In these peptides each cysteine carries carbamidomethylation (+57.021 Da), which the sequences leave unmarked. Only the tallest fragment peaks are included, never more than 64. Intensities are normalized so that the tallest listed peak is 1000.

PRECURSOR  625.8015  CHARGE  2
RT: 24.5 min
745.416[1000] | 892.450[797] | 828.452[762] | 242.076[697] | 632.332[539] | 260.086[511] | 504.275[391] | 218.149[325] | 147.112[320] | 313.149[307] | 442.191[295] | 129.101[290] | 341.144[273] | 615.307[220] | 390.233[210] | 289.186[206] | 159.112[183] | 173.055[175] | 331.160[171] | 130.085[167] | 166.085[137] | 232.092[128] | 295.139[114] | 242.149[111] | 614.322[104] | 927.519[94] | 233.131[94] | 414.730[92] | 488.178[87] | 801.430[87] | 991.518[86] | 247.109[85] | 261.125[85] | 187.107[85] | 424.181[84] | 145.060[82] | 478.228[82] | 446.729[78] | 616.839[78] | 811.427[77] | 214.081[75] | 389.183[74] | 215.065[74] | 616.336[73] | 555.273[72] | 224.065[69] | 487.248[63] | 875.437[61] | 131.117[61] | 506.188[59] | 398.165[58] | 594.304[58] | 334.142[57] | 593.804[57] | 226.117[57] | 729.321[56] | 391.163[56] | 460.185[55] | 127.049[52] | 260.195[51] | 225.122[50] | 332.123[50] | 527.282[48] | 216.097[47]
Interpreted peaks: 147.112 [y1], 218.149 [y2], 289.186 [y3], 390.233 [y4], 504.275 [y5], 632.332 [y6], 745.416 [y7], 892.450 [y8], 446.729 [y8^2], 991.518 [y9], 173.055 [b2], 260.086 [b3], 506.188 [b5], 129.101 [y1-H2O], 130.085 [y1-NH3], 487.248 [y5-NH3], 614.322 [y6-H2O], 615.307 [y6-NH3], 828.452 [y8-CH4SO], 414.730 [y8-CH4SO^2], 927.519 [y9-CH4SO], 242.076 [b3-H2O], 341.144 [b4-H2O], 442.191 [b5-CH4SO], 488.178 [b5-H2O], 555.273 [b6-CH4SO], 729.321 [b7-H2O], 145.060 [a2], 232.092 [a3], 593.804 [precursor-CH4SO^2], 159.112 [internal-SV-CO], 187.107 [internal-SV], 216.097 [internal-NT], 233.131 [internal-M(ox)L-CO], 242.149 [internal-LQ], 247.109 [internal-VM(ox)], 261.125 [internal-M(ox)L], 334.142 [internal-SVM(ox)], 389.183 [internal-M(ox)LQ], 391.163 [internal-GSVM(ox)], 594.304 [precursor-CH4SO^2 iso1]
Call: N(deam)GSVM(ox)LQNTAAK
Confidence in the match: very strong
Modifications: deamidation on N1 and oxidation on M5; Calculated monoisotopic mass: 1249.5973 Da; Error: -7.0 ppm; Share of listed intensity explained: 82%; Bonds covered: 10 of 11; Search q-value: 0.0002; Species: Flavobacterium johnsoniae

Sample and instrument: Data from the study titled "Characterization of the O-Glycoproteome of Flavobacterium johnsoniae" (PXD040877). Sample source (organism): Flavobacterium johnsoniae UW101. Conditions of this sample: strain: UW101; material: soluble fraction; extract: SDS-PAGE gel bands, trypsin digest. Protease: trypsin. Mass spectrometer used: Orbitrap Fusion Lumos.